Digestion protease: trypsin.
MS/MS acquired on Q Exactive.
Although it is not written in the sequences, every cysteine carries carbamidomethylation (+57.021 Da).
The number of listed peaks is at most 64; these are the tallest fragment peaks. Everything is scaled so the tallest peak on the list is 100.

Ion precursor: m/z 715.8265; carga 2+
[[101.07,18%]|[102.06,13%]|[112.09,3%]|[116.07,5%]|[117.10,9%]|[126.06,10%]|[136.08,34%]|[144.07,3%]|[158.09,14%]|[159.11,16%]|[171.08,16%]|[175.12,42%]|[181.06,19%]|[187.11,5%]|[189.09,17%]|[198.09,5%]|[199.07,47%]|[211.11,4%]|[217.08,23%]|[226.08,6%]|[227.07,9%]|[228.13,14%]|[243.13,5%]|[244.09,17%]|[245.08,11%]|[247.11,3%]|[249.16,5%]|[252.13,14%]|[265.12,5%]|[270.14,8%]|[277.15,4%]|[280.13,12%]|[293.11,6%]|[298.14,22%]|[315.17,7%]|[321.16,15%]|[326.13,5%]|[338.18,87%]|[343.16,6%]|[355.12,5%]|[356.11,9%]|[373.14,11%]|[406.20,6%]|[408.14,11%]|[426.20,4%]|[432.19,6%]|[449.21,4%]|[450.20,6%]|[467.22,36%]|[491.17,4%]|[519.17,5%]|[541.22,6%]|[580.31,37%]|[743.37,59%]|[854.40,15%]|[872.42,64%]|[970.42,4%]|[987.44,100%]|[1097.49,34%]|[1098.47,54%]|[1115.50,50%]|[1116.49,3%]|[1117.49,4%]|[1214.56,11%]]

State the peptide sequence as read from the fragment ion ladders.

The precursor at m/z 715.8265, charge 2+, has a neutral mass of 1429.638 Da.

The y-ion series, read from the C-terminus, with a start of 19.018 (water plus a proton):
y1 175.12: +156.10 = R
y2 338.18: +163.06 = Y
y3 467.22: +129.04 = E
y4 580.31: +113.09 = L/I
y5 743.37: +163.06 = Y
y6 872.42: +129.05 = E
y7 987.44: +115.02 = D
y8 1115.50: +128.06 = Q
From the final y ion to the whole peptide (MH+): 315.15 = unidentified residues

Reading, N- to C-terminus: [315.15]QDEYLEYR (unresolved stretches are given as masses). L is written for L/I.

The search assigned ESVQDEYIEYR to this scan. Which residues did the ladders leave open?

315.15 Da is ESV, whose residues add up to 315.143.
Whole peptide: calculated 1429.636 Da, measured 1429.638.

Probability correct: 99%
Explained peaks:
mz,ion
175.12,y1
338.18,y2
467.22,y3
580.31,y4
743.37,y5
872.42,y6
987.44,y7
1115.50,y8
217.08,b2
158.09,y1-NH3
321.16,y2-NH3
449.21,y3-H2O
450.20,y3-NH3
854.40,y6-H2O
970.42,y7-NH3
1097.49,y8-H2O
1098.47,y8-NH3
199.07,b2-H2O
298.14,b3-H2O
426.20,b4-H2O
541.22,b5-H2O
102.06,a1
189.09,a2
159.11,int SV-CO
187.11,int SV
227.07,int DE-H2O
228.13,int VQ
243.13,int IE
244.09,int QD
245.08,int DE
249.16,int YI-CO
265.12,int EY-CO
277.15,int YI
293.11,int EY
315.17,int SVQ
343.16,int VQD
355.12,int QDE-H2O
373.14,int QDE
406.20,int EYI
408.14,int DEY
112.09,Imm-R-NH3
136.08,Imm-Y